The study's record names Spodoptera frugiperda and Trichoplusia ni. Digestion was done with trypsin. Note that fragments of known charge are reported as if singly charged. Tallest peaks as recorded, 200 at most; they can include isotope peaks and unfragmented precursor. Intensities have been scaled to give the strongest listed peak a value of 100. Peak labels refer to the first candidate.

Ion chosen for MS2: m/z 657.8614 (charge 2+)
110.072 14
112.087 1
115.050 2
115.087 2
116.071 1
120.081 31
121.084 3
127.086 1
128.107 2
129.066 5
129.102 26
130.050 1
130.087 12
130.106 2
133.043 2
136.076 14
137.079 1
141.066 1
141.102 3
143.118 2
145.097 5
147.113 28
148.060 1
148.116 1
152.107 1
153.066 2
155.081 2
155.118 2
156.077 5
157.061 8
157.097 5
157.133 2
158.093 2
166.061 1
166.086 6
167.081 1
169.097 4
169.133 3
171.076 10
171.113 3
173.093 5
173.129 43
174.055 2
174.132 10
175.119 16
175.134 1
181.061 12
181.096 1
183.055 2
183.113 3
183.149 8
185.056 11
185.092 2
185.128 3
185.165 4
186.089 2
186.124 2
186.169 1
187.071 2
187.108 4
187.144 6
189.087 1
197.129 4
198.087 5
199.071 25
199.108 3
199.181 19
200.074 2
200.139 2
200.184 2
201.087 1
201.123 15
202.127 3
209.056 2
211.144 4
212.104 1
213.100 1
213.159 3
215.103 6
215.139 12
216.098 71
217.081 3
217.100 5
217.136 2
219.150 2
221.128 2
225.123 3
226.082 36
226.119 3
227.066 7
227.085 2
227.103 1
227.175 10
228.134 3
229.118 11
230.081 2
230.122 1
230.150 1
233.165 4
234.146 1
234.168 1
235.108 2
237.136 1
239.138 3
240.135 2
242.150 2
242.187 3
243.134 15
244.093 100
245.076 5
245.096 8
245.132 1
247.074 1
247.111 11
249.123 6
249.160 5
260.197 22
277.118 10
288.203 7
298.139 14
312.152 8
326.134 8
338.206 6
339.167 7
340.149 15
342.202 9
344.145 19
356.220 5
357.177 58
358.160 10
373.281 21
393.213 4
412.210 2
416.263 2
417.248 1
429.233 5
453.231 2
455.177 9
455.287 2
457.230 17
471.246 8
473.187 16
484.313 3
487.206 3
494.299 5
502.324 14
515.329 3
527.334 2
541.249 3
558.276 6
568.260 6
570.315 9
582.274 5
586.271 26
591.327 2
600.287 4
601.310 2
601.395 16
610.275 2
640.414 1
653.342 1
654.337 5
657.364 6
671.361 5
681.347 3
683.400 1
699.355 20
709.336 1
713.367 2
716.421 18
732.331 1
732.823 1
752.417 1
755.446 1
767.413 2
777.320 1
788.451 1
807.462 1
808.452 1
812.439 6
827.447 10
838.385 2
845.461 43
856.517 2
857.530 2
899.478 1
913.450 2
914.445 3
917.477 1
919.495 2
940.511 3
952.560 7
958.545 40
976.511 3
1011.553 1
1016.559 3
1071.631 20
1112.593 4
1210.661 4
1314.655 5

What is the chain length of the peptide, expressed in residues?
The peptide has 11 residues.

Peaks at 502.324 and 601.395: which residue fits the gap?
The step is 99.071; valine (V) has residue mass 99.068 and matches it.

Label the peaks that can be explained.
147.113	y1
260.197	y2
373.281	y3
502.324	y4
601.395	y5
716.421	y6
845.461	y7
958.545	y8
1071.631	y9
244.093	b2
357.177	b3
129.102	y1-H2O
130.087	y1-NH3
242.187	y2-H2O
484.313	y4-H2O
827.447	y7-H2O
226.082	b2-H2O
227.066	b2-NH3
339.167	b3-H2O
340.149	b3-NH3
453.231	b4-NH3
582.274	b5-NH3
216.098	a2
187.108	internal DV-CO
199.181	internal LI-CO
201.123	internal VE-CO
215.103	internal DV
215.139	internal EL-CO
217.081	internal ED-CO
225.123	internal EL-H2O
227.175	internal LI
229.118	internal VE
243.134	internal EL
245.076	internal ED
326.134	internal EDV-H2O
338.206	internal ELI-H2O
342.202	internal VEL
344.145	internal EDV
356.220	internal ELI
358.160	internal IED
455.287	internal VELL
457.230	internal IEDV
471.246	internal LIED
473.187	internal EDVE
130.106	y1-H2O isotope
148.116	y1 isotope
200.184	internal LI-CO isotope
202.127	internal VE-CO isotope
217.100	a2 isotope
227.085	b2-H2O isotope
230.122	internal VE isotope
245.096	b2 isotope

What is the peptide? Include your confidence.
1. NELIEDVELLK - almost certain, 99%

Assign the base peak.
The signal at m/z 244.093 corresponds to b2, namely the first 2 residues (NE), charge 1+.